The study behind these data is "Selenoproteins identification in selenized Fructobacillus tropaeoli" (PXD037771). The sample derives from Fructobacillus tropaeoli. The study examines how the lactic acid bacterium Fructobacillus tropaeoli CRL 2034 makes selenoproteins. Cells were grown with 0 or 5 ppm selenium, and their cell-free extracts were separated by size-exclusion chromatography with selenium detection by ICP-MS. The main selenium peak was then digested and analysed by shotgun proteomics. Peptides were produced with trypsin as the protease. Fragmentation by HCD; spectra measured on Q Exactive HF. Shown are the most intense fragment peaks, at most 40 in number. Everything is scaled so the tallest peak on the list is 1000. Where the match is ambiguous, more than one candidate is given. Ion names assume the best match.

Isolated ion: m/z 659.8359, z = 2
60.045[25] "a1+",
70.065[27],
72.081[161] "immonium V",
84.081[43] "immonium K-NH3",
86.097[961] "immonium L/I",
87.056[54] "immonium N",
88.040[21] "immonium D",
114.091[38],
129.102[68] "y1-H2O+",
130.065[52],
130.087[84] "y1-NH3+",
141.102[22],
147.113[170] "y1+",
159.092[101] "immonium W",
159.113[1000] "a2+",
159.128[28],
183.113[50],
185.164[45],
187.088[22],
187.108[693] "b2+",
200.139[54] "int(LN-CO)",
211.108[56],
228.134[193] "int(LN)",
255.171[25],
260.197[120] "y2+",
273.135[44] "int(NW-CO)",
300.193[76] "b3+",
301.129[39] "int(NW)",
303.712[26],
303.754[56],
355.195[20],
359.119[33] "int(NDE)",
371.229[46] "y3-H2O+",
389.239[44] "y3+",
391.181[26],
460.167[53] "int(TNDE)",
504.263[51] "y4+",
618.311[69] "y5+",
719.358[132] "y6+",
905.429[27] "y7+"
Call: SVLNWTNDEIK
Probability: 99%
Modified residues: none
Calculated mass: 1317.6565 Da
Precursor mass error: +0.6 ppm
Cleavages seen: 9 of 10
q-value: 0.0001
Stretches of unproven order: S1-V2